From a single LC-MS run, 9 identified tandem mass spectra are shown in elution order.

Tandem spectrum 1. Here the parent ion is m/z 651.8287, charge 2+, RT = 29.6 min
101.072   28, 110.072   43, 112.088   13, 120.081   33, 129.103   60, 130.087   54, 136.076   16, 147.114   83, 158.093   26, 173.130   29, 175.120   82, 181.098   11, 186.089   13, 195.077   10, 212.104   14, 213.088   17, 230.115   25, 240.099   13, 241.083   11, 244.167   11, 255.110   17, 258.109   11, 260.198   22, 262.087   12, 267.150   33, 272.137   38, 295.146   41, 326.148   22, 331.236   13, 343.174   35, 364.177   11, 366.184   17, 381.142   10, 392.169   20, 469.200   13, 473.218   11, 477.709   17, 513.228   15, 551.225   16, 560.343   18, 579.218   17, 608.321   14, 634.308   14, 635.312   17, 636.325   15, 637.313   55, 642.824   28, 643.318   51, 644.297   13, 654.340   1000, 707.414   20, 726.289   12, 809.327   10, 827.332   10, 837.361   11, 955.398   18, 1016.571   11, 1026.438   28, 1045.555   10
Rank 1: QENSHFTQAIK
Confidence in the match: near certain, 99%
Elemental formula: C56H87N17O19
From protein: Transmembrane protein (CAALFM_C500100CA, A0A1D8PMU2)
Protein positions: 161-171
Marked peaks: y1 (147.114), y2 (260.198), y3 (331.236), y5 (560.343), y6 (707.414), y9 (1045.555), b2 (258.109), y1-H2O (129.103), y1-NH3 (130.087), b2-H2O (240.099), b2-NH3 (241.083), b5-NH3 (579.218), b6-NH3 (726.289), b7-NH3 (827.332), b8-NH3 (955.398), b8-H2O++ (477.709), b9-NH3 (1026.438), b9-H2O++ (513.228), a1 (101.072), a2 (230.115), parent-H2O++ (642.824), parent-NH3++ (643.318), SHFT internal (473.218), imm H (110.072), imm F (120.081)

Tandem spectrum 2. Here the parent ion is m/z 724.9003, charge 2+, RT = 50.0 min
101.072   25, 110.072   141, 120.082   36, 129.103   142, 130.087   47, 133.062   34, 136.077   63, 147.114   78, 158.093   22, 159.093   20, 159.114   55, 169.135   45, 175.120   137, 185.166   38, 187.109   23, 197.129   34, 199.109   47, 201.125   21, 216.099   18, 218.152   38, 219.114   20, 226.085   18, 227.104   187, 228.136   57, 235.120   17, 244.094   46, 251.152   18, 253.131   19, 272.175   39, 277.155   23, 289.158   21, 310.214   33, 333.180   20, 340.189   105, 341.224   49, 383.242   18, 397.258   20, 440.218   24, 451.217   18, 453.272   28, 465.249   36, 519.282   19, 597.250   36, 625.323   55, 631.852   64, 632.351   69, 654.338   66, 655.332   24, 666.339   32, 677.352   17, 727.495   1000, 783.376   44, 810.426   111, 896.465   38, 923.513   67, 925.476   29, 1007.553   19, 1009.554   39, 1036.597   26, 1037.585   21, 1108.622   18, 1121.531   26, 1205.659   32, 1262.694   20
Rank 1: SVPEIIGQNGAHVK
Confidence in the match: very likely, 90%
Elemental formula: C63H105N19O20
From protein: serine C-palmitoyltransferase (CAALFM_CR08640CA, Q5A325)
Protein positions: 137-150
Marked peaks: y1 (147.114), y3 (383.242), y8 (810.426), y9 (923.513), y10 (1036.597), y12 (1262.694), y12++ (631.852), b2 (187.109), y1-H2O (129.103), y1-NH3 (130.087), a2 (159.114), imm Q (101.072), imm H (110.072), y12++ M+1 (632.351)

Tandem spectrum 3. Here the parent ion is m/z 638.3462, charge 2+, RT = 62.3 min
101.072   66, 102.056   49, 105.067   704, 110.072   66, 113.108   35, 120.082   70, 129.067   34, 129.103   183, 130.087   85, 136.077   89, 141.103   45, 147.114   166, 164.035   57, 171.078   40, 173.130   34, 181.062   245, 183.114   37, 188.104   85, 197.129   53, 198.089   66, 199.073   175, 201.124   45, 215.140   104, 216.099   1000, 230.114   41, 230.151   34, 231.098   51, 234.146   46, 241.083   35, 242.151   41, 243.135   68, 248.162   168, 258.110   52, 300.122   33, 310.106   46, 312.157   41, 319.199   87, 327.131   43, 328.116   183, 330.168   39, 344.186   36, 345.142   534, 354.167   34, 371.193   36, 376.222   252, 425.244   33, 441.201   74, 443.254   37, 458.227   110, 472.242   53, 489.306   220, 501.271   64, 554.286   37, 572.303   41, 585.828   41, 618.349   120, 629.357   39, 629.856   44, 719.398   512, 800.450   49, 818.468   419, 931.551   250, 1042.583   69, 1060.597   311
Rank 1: SQELVTELGATK
Confidence in the match: near certain, 99%
Elemental formula: C54H94N14O21
From protein: Enoyl reductase (ER) domain-containing protein (CAALFM_C205570CA, Q59T48)
Protein positions: 195-206
Marked peaks: y1 (147.114), y2 (248.162), y3 (319.199), y4 (376.222), y5 (489.306), y6 (618.349), y7 (719.398), y8 (818.468), y9 (931.551), y10 (1060.597), b2 (216.099), b3 (345.142), b4 (458.227), y1-H2O (129.103), y1-NH3 (130.087), y2-H2O (230.151), y8-H2O (800.450), y10-H2O (1042.583), y11-H2O++ (585.828), b2-H2O (198.089), b2-NH3 (199.073), b3-H2O (327.131), b3-NH3 (328.116), b4-NH3 (441.201), a2 (188.104), GA internal (129.067), VT-CO internal (173.130), VT-H2O internal (183.114), VT internal (201.124), EL-CO internal (215.140), GAT internal (230.114), TE internal (231.098), LGA internal (242.151), EL internal (243.135), QE internal (258.110), VTE-H2O internal (312.157), VTE internal (330.168), TEL internal (344.186), QEL internal (371.193), ELVT internal (443.254), imm Q (101.072), imm E (102.056)

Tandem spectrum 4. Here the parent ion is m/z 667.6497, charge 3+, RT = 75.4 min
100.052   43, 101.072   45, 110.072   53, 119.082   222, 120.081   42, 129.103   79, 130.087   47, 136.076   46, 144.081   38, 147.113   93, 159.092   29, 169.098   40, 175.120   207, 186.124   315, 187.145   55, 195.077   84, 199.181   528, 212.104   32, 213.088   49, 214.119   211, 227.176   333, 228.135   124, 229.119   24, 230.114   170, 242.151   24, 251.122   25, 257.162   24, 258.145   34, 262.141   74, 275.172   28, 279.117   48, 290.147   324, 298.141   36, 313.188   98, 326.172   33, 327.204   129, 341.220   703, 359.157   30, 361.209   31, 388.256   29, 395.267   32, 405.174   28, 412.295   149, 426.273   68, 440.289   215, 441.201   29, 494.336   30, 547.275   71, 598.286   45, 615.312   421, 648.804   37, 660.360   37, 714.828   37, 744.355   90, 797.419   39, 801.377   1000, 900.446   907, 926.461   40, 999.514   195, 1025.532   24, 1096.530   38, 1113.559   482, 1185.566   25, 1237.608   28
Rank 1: TQETLDQC(+57.02)VEHIGEVDK
Confidence in the match: very likely, 90%
Elemental formula: C82H133N23O33S
From protein: Succinate dehydrogenase [ubiquinone] flavoprotein subunit, mitochondrial (SDH12, Q5A1E8)
Protein positions: 522-538
Marked peaks: y1 (147.113), y2 (262.141), y3 (361.209), y5 (547.275), y6 (660.360), y7 (797.419), y8 (926.461), y9 (1025.532), y10 (1185.566), y12++ (714.828), b2 (230.114), b3 (359.157), y1-H2O (129.103), y1-NH3 (130.087), y11-NH3++ (648.804), b2-H2O (212.104), b2-NH3 (213.088), imm Q (101.072), imm H (110.072)

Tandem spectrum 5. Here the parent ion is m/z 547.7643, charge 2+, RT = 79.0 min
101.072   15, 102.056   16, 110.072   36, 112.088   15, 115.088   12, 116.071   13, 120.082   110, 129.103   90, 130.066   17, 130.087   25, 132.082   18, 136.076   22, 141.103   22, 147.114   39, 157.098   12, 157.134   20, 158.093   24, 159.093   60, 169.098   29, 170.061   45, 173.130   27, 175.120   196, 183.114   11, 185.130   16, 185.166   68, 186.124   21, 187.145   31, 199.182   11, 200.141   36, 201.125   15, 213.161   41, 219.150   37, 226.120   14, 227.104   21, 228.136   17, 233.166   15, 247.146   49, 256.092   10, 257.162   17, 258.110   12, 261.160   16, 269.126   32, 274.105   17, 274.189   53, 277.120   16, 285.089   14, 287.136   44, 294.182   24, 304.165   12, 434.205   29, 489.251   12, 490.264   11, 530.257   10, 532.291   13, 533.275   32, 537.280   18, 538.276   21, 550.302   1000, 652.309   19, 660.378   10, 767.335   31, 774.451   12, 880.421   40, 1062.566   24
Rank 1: WDQEEIFK
Confidence in the match: very likely, 90%
Elemental formula: C51H71N11O16
Marked peaks: y1 (147.114), y2 (294.182), y1-H2O (129.103), y1-NH3 (130.087), imm Q (101.072), imm E (102.056), imm F (120.082), imm W (159.093)

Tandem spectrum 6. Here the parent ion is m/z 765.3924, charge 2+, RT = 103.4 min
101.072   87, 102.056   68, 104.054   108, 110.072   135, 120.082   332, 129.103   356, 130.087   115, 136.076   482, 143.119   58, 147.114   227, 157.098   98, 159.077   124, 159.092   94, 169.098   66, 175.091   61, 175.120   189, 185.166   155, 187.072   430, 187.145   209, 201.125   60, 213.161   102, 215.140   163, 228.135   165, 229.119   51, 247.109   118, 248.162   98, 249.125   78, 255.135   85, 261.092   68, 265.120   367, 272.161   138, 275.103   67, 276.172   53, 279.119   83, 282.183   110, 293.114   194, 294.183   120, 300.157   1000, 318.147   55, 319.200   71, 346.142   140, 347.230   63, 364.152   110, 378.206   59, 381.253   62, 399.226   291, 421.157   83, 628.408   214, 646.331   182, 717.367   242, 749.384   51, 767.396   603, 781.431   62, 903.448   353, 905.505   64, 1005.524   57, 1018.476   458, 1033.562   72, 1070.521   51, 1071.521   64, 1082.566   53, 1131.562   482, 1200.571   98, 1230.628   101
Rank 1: DALVIDWANTQQR
Confidence in the match: near certain, 99%
Elemental formula: C66H104N20O22
From protein: Alpha-1,4 glucan phosphorylase (GPH1, A0A1D8PQQ3)
Protein positions: 110-122
Marked peaks: y1 (175.120), y5 (646.331), y6 (717.367), y7 (903.448), y8 (1018.476), y9 (1131.562), y10 (1230.628), b2 (187.072), b3 (300.157), b4 (399.226), a2 (159.077), a3 (272.161), imm Q (101.072), imm W (159.092)

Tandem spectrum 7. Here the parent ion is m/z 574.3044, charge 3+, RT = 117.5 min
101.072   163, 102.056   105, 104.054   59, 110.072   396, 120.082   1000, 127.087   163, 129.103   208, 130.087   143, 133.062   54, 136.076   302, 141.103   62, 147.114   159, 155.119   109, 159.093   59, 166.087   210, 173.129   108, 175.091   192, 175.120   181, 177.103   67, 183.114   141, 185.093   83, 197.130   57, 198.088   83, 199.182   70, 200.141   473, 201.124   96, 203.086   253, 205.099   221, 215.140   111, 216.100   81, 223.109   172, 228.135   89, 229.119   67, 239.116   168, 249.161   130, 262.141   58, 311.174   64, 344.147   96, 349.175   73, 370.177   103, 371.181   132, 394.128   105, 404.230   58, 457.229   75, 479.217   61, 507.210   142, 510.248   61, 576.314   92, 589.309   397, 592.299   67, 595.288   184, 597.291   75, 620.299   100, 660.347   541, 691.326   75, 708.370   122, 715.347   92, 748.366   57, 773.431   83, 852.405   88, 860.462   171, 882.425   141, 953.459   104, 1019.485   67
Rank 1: IYDDLLQSLAGQQTR
Confidence in the match: near certain, 99%
Elemental formula: C74H121N21O26
From protein: tRNA threonylcarbamoyladenosine dehydratase (HMA1, A0A1D8PG18)
Protein positions: 320-334
Marked peaks: y1 (175.120), y3 (404.230), y5 (589.309), y6 (660.347), y7 (773.431), y8 (860.462), b4 (507.210), b5 (620.299), a2 (249.161), a4 (479.217), a5 (592.299), DDL internal (344.147), YDD internal (394.128), DDLL internal (457.229), imm Q (101.072), imm Y (136.076)
Another precursor seems to contribute: NLLTNFHGLDFTSDK/3 at m/z 574.63, with y1 (147.114), b2 (228.135), y2 (262.141), y3 (349.175), y5 (597.291), y8 (882.425), y9 (1019.485)

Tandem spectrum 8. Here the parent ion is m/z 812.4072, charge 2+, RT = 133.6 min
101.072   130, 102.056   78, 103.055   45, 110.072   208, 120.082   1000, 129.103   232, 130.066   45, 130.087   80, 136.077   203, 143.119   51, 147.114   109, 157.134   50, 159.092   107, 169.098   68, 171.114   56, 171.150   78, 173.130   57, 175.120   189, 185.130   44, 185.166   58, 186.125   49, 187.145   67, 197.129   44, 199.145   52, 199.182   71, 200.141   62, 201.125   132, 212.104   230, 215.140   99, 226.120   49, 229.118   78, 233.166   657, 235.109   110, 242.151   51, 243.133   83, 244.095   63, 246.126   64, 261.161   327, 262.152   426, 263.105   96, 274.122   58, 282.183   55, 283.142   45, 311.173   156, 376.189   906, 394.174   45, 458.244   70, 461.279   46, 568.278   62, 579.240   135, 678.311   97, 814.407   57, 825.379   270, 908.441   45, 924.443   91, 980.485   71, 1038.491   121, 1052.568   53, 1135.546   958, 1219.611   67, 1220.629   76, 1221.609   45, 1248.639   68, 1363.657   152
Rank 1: FIDLPNVFVSDDSR
Confidence in the match: near certain, 99%
Elemental formula: C73H110N18O24
From protein: Nucleoporin (CAALFM_CR00230WA, A0A1D8PRM4)
Protein positions: 729-742
Marked peaks: y1 (175.120), y2 (262.152), y5 (579.240), y6 (678.311), y7 (825.379), y8 (924.443), y9 (1038.491), y10 (1135.546), y10++ (568.278), y11 (1248.639), y12 (1363.657), b2 (261.161), b3 (376.189), a2 (233.166), ID-CO internal (201.125), PN internal (212.104), ID internal (229.118), PNV internal (311.173), PNVF internal (458.244), imm F (120.082)

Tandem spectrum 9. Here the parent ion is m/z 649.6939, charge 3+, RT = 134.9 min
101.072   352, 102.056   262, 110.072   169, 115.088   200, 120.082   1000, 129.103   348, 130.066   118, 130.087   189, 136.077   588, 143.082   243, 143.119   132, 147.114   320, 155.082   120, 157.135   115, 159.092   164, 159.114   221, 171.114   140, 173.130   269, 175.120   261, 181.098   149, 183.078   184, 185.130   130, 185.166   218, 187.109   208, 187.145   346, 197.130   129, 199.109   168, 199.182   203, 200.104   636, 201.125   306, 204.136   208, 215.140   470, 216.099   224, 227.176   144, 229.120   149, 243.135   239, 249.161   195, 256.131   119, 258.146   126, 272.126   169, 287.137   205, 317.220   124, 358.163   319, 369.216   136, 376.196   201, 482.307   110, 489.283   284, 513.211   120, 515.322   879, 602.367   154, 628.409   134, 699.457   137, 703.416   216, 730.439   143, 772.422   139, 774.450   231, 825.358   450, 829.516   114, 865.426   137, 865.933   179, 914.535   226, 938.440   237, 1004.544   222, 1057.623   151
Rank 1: AQYPGTLLVTEATLISNR
Confidence in the match: very likely, 90%
Elemental formula: C86H143N23O28
From protein: Probable NADPH dehydrogenase (CAALFM_C601420CA, Q5A4J9)
Protein positions: 62-79
Marked peaks: y1 (175.120), y3 (376.196), y4 (489.283), y5 (602.367), y6 (703.416), y7 (774.450), y9 (1004.544), b2 (200.104), b2-NH3 (183.078), imm Q (101.072), imm E (102.056), imm Y (136.077)

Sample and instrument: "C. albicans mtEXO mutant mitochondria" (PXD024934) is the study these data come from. This sample is of Candida albicans origin. The study examines how loss of the main mitochondrial RNA-degrading complex (mtEXO) changes the mitochondrial proteome of Candida albicans. Proteins from mitochondria isolated from mutant and control strains were compared by LC-MS/MS. Sample details: material: isolated mitochondria; extract: FASP trypsin digest. Digestion of the proteins employed trypsin. Peptides were fragmented with HCD and the spectra were recorded on LTQ Orbitrap Elite.